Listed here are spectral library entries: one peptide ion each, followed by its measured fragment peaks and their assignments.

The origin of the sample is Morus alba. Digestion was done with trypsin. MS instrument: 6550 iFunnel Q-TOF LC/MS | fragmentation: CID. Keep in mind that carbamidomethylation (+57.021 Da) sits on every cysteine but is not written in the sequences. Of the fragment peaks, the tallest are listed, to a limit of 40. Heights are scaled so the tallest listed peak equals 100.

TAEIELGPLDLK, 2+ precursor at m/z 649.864
70.054 21 | 70.064 18 "Imm-P" | 72.078 53 | 84.079 24 | 86.095 100 "Imm-L/I" | 102.053 28
145.097 38 "a2" | 147.108 30 | 169.099 24 | 171.111 25 "internal LG" | 173.090 59 "b2" | 227.174 59
243.134 20 "internal EI" | 244.136 27 | 244.164 28 | 246.089 17 | 268.167 30 "internal LGP" | 302.130 71 "b3"
354.159 16 | 362.187 18 | 375.228 24 "y3" | 401.282 22 | 415.219 39 "b4" | 439.099 17
526.245 20 "b5-H2O" | 544.259 42 "b5" | 548.219 18 | 563.821 16 "y10²⁺" | 575.884 25 | 585.356 26 "y5"
612.487 19 | 642.382 54 "y6" | 643.654 18 | 657.347 25 "b6" | 738.370 23 | 755.467 33 "y7"
756.459 22 | 884.507 38 "y8" | 958.519 22 | 997.595 24 "y9"
Reliability: 99%